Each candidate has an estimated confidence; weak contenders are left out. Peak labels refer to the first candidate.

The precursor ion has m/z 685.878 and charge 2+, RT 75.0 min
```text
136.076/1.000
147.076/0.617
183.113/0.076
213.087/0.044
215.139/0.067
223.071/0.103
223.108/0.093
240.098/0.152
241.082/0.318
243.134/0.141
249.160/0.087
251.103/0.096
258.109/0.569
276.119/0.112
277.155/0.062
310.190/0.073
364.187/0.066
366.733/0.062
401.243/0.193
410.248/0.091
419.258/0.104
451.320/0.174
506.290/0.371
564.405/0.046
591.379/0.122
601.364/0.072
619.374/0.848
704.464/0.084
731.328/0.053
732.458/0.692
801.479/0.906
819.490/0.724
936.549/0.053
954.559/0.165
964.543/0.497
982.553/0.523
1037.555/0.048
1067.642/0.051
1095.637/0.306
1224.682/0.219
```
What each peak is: 147.076 y1 +Q, 276.119 y2 +E, 419.258 b1 +[+304.2071]-N, 506.290 b2 +S, 619.374 b3 +L, 732.458 b4 +I, 819.490 b5 +S, 982.553 b6 +Y, 1095.637 b7 +L, 1224.682 b8 +E, 258.109 y2-H2O, 601.364 b3-H2O, 801.479 b5-H2O, 964.543 b6-H2O, 591.379 a3, 704.464 a4, 954.559 a6, 1067.642 a7, 215.139 LE-CO internal, 223.108 SY-CO internal, 243.134 LE internal, 249.160 YL-CO internal, 251.103 SY internal, 277.155 YL internal, 364.187 ISY internal, 136.076 immonium Y
Hits:
* [+304.2071]-NSLISYLEQ | confident, 99%
Modified residues: a TMTpro tag on the N-terminus
Share of listed intensity explained: 85%
Backbone bonds with an ion: 8 of 8
Specificity: one end was not made by the enzyme

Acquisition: Sample organism: Mus musculus. Streptavidin bead enrichment of biotinylated proteins, on-bead trypsin digestion, TMTpro labelling, pooling, high-pH reversed-phase fractionation (6 or 12 fractions); nanoLC on Accucore C18 with FAIMS on Orbitrap Exploris 480 or Ascend, HCD MS2. Experimental condition: extract: streptavidin-enriched biotinylated proteins; fraction: fraction 5. Digested with trypsin. The fragmentation method was HCD.